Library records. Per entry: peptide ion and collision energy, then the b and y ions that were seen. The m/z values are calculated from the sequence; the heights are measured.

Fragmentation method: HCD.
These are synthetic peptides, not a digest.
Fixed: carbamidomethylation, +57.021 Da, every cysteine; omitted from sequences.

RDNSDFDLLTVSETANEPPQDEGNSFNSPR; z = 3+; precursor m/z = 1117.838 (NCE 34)
722.826 100 <y13++>
1444.645 76 <y13>
850.333 42 <b7>
1076.501 34 <b9>
963.417 29 <b8>
1347.592 22 <y12>
1007.454 21 <y9>
878.411 20 <y8>
674.300 19 <y12++>
1276.617 18 <b11>
1177.548 18 <b10>
1122.481 17 <y10>
588.237 16 <b5>
175.119 14 <y1>
272.172 12 <y2>
954.435 12 <b17++>
1907.862 9 <b17>
707.347 9 <y6>
359.204 8 <y3>
473.247 8 <y4>
620.315 7 <y5>
1492.691 7 <b13>
1687.731 6 <y15>
1250.540 6 <y11>
589.278 6 <b10++>
735.306 4 <b6>
1573.688 4 <y14>
1363.649 4 <b12>
1778.819 3 <b16>
538.754 3 <b9++>
1664.776 3 <b15>
482.212 3 <b8++>
473.210 3 <b4>
682.328 2 <b12++>
1758.768 2 <y16>
1593.739 2 <b14>
821.390 2 <y7>
625.773 2 <y11++>
272.135 1 <b2>
425.670 1 <b7++>

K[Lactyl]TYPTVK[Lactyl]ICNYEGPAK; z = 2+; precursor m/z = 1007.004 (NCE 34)
372.224 100 <y4>
302.171 77 <b2>
465.234 72 <b3>
315.203 44 <y3>
501.267 38 <y5>
778.373 37 <y7>
664.330 34 <y6>
147.113 18 <y1>
218.150 11 <y2>

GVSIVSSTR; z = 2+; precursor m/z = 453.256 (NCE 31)
549.299 100 <y5>
749.415 66 <y7>
450.231 44 <y4>
157.097 42 <b2>
175.119 20 <y1>
244.129 19 <b3>
662.383 14 <y6>
363.199 9 <y3>
357.213 5 <b4>
276.167 4 <y2>
731.393 2 <b8>
275.153 2 <y5++>
456.282 1 <b5>
543.314 1 <b6>

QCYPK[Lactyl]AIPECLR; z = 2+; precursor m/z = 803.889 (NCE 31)
175.119 100 <y1>
515.755 28 <b8++>
577.276 12 <y4>
410.687 6 <b6++>
288.203 4 <y2>
529.787 1 <y8++>

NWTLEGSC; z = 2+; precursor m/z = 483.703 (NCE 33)
179.048 100 <y1>
266.081 22 <y2>
301.130 20 <b2>
402.177 8 <b3>
323.102 6 <y3>
452.145 3 <y4>